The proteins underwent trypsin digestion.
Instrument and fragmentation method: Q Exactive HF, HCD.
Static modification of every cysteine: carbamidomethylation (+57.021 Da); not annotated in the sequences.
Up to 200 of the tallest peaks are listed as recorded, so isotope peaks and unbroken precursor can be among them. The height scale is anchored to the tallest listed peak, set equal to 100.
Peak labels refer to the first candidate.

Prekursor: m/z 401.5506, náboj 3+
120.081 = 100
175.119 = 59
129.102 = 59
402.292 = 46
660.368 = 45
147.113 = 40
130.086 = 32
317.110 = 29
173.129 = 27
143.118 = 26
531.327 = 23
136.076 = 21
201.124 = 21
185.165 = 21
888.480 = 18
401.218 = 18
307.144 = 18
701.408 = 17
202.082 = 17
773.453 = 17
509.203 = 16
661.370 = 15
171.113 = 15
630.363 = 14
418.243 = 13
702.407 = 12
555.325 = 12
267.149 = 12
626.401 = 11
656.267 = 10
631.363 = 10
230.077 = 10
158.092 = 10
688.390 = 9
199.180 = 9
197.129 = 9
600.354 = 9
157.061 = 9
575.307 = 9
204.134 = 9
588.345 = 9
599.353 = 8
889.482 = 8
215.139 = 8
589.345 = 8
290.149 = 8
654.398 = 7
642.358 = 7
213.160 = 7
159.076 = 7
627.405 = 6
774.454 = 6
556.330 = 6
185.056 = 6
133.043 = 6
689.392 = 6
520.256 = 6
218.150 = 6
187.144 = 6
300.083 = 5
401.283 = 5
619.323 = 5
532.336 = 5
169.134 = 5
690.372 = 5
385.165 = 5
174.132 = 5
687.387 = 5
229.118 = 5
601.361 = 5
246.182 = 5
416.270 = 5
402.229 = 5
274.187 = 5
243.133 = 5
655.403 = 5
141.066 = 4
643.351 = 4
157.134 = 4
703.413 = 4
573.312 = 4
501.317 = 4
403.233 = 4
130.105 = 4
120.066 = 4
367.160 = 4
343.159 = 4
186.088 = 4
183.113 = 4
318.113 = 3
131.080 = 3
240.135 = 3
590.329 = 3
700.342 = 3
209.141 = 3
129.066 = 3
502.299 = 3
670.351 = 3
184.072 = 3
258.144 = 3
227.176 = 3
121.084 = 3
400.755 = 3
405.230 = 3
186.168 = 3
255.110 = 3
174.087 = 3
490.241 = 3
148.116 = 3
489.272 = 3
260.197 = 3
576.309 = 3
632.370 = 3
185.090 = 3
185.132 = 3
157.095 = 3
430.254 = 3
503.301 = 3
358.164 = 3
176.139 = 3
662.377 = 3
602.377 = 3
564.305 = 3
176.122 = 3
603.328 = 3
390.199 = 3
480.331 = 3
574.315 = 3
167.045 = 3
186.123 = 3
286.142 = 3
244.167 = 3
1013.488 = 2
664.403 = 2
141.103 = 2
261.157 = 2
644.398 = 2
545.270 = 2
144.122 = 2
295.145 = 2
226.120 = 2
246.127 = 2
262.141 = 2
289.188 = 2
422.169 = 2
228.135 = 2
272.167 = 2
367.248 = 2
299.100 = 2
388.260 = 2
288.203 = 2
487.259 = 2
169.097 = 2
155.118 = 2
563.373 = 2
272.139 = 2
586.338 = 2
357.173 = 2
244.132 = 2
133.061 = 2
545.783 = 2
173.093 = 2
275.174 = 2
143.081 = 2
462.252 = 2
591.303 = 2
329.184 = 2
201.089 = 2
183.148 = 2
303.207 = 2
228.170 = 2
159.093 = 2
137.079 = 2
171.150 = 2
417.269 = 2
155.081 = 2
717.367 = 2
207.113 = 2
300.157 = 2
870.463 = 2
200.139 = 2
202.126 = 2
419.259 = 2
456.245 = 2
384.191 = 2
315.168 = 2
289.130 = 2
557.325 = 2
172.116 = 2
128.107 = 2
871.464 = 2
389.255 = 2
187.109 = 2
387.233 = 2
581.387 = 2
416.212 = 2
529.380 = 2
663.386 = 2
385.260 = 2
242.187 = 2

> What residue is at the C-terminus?
The residue is arginine (R).

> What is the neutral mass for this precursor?
1201.630 Da, obtained as 3 × (m/z − 1.00728).

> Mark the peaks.
y(1)+: 175.119
y(5)+: 660.368
a(2)+: 173.129
y(4)+: 531.327
b(2)+: 201.124
y(7)+: 888.480
y(6)+: 773.453
y(5)+ 13C: 661.370
y(3)+: 418.243
y(1)-NH3+: 158.092
y(7)+ 13C: 889.482
y(2)+: 290.149
y(5)-H2O+: 642.358
y(6)+ 13C: 774.454
a(2)+ 13C: 174.132
internal NDI: 343.159
b(2)-H2O+: 183.113
internal DIE: 358.164
y(5)+ 13C2: 662.377
y(1)+ 13C: 176.122
y(2)-H2O+: 272.139
y(7)-H2O+: 870.463
b(2)+ 13C: 202.126
b(3)+: 315.168
y(7)-H2O+ 13C: 871.464
y(6)++: 387.233
y(5)+ 13C3: 663.386

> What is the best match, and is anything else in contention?
VTNDIELKDR - 0.99

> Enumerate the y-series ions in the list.
y1, y2, y3, y4, y5, y6 and y7.